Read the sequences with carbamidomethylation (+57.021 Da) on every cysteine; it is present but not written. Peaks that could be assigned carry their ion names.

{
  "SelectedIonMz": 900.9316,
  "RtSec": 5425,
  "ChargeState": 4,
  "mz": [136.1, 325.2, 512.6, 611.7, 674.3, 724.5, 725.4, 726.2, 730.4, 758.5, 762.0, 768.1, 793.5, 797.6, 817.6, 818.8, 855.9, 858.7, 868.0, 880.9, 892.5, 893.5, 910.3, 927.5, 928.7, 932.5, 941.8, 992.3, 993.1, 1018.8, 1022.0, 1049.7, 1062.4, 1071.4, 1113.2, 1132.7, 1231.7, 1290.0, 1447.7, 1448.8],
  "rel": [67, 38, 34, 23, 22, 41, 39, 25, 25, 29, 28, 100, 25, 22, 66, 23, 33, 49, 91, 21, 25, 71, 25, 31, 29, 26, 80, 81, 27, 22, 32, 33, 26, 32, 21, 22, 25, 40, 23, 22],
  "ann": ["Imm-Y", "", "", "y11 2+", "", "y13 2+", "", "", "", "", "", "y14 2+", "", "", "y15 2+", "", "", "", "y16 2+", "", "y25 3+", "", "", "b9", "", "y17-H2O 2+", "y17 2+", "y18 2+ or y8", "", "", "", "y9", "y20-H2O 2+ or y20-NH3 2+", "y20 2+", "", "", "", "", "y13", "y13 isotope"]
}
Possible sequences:
1) MGEPNLTALPVSSYSATFTVSPEGDGSKVEWMGR - 0.90
Modifications: none | Elemental formula: C157H242N40O53S2 | Precursor error: +1.7 ppm | Backbone bonds with an ion: 9 of 33

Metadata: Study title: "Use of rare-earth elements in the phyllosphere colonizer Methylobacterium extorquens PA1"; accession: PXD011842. The biological source of the sample is Methylorubrum extorquens PA1. Protein digestion was performed with trypsin. Mass spectrometer Orbitrap Fusion, fragmentation HCD. Fragment tolerance: 0.5 m/z.